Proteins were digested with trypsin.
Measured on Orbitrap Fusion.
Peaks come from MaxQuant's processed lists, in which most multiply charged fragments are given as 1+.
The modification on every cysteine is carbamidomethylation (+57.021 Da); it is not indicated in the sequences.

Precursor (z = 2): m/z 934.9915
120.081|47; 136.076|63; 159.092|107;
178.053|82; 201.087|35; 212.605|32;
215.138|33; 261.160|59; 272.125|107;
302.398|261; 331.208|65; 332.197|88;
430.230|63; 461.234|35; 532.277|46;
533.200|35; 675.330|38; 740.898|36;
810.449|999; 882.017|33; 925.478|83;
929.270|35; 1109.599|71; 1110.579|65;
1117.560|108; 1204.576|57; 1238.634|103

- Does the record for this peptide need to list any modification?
  Modifications to report: none.

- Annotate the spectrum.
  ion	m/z
immonium F	120.081
internal-AE	201.087
b2	261.160
internal-AEA	272.125
y3	331.208
b3	332.197
b4	461.234
b5	532.277
y8	810.449
y9	925.478
y11	1109.599
y12	1238.634

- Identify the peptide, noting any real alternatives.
  LFAEAVEAIDPGPVEGVR
Reliability: secure

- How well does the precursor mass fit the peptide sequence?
  The computed m/z is 934.9913; the error is therefore +0.3 ppm.